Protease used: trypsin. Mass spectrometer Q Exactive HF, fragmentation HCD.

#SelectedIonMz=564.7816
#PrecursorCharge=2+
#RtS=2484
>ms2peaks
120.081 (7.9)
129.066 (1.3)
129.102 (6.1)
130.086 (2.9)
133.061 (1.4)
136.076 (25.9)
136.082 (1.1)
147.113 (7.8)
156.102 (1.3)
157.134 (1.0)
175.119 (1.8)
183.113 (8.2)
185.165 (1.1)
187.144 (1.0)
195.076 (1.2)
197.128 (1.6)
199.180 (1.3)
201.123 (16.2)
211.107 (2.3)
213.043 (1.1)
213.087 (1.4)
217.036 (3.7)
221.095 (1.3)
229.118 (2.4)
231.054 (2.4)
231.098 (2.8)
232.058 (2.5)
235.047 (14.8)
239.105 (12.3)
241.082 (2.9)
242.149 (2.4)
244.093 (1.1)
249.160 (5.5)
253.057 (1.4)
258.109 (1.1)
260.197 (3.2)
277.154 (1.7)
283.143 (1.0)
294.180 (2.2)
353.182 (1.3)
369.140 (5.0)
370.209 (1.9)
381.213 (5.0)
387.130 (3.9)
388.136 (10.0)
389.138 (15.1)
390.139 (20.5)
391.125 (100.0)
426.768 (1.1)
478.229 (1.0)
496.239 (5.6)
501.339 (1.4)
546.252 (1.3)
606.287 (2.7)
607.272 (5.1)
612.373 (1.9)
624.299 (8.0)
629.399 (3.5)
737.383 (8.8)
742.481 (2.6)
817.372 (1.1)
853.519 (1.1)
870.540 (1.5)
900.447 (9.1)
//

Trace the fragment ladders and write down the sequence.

Given a precursor m/z of 564.7816 and a charge of 2+, the neutral mass equals 1127.549 Da.

Take water plus a proton (19.018) as the start and read the y series from the C-terminus:
y1 147.113: +128.095 = K
y2 294.180: +147.067 = F
y3 381.213: +87.033 = S
y4 496.239: +115.026 = D
y5 624.299: +128.060 = Q
y6 737.383: +113.084 = L/I
y7 900.447: +163.064 = Y
How far from the last y ion to MH+? 228.11 = a gap that could be D + L/I, or E + V, or M + P

Combined: [228.11]YLQDSFK. These steps give only the mass of each gap. Each L may be isoleucine.

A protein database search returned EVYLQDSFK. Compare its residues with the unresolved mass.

The gap of 228.11 is EV, calculated 228.111.
Calculated mass 1127.550 Da; observed 1127.549 Da.

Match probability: 99%
Identified fragments:
  136.076 Imm-Y
  201.123 a2
  900.447 y7
  737.383 y6
  624.299 y5
  120.081 Imm-F
  147.113 y1
  129.102 y1-H2O
  496.239 y4
  607.272 y5-NH3
  381.213 y3
  130.086 y1-NH3
  606.287 y5-H2O
  229.118 b2
  211.107 b2-H2O
  294.180 y2
  277.154 y2-NH3
  817.372 b7-H2O
  478.229 y4-H2O